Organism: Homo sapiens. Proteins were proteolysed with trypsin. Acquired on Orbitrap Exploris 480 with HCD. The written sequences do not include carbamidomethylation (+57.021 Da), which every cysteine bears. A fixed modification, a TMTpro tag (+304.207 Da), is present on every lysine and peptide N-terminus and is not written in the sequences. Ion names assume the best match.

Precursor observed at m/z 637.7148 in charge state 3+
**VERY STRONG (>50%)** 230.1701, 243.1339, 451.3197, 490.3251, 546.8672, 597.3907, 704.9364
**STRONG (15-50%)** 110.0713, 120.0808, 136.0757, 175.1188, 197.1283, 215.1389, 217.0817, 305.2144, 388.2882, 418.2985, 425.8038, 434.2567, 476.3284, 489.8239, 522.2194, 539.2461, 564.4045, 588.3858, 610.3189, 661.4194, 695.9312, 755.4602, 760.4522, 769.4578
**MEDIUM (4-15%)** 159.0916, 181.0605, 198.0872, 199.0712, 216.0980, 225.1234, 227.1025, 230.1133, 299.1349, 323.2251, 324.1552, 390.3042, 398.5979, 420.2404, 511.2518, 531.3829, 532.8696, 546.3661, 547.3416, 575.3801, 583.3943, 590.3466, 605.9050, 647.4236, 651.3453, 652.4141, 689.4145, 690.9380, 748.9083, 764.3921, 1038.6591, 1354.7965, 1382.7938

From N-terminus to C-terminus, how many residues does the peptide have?
A total of 11 residues.

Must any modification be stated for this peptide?
No, none to report.

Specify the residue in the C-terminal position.
It is leucine or isoleucine (L/I).

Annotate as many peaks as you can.
418.2985  b1
425.8038  b2(2+)
490.3251  b3(2+)
546.8672  b4(2+)
597.3907  b5(2+)
661.4194  b6(2+)
704.9364  b7(2+)
769.4578  b8(2+)
243.1339  y2-H2O
588.3858  b5-H2O(2+)
652.4141  b6-H2O(2+)
695.9312  b7-H2O(2+)
760.4522  b8-H2O(2+)
390.3042  a1
197.1283  int. LT-H2O
198.0872  int. QS-H2O
199.0712  int. SE-H2O
215.1389  int. LT
216.0980  int. QS
217.0817  int. SE
230.1133  int. TQ
305.2144  tag ion

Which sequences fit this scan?
1. IKELTQSELEL | 0.99

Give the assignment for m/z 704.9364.
Peak m/z 704.9364 -> b7(2+): the first 7 residues (IKELTQS), charge 2+.

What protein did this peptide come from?
Cyclin-D1-binding protein 1 (CCNDBP1, O95273), residues 350 to 360.